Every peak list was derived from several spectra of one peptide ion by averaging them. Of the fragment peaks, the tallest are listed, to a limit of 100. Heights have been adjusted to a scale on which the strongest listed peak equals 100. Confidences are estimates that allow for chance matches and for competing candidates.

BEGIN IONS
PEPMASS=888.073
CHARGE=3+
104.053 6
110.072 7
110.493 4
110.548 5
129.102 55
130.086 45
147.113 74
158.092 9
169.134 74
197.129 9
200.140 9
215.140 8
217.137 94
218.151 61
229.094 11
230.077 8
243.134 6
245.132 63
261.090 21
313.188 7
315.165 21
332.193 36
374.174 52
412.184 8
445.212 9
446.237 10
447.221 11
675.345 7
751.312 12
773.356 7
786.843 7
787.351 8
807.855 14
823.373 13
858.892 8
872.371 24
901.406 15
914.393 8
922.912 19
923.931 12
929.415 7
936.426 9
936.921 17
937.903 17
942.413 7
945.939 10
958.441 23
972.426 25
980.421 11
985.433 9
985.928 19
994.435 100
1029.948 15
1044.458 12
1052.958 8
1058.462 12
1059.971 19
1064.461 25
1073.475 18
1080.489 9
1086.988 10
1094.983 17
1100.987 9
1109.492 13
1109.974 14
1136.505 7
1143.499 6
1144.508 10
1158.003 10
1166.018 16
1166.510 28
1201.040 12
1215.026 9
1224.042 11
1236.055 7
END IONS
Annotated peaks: 147.11 is y1 +K | 218.15 is y2 +A | 332.19 is y3 +N | 446.24 is y4 +N | 675.35 is y7 +ASA | 1052.96 is y20++ | 245.13 is b2 +LM | 374.17 is b3 +E | 994.44 is b18++ | 1029.95 is b19++ +A | 1073.48 is b20++ +S | 1166.02 is b22++ +AN | 129.10 is y1-H2O | 130.09 is y1-NH3 | 200.14 is y2-H2O | 315.17 is y3-NH3 | 980.42 is y19-NH3++ | 1044.46 is y20-NH3++ | 1136.51 is y22-NH3++ | 1201.04 is y23-NH3++ | 985.43 is b18-H2O++ | 985.93 is b18-NH3++ | 1064.46 is b20-H2O++ | 217.14 is a2 | 215.14 is internal EI-CO | 229.09 is internal NN | 243.13 is internal EI | 261.09 is internal ME | 313.19 is internal IAQ | 445.21 is internal MEIA | 104.05 is imm(M) | 110.07 is imm(H) | 1166.51 is b22++ isotope
Candidate peptides:
- LMEIAQQQHAQQQTAGADASANNAK, carrying a potassium ion in place of a proton (+37.956 Da) at an undetermined site: probable
Organism: Escherichia coli

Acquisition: Species: Escherichia coli. The experiment used HCD for fragmentation.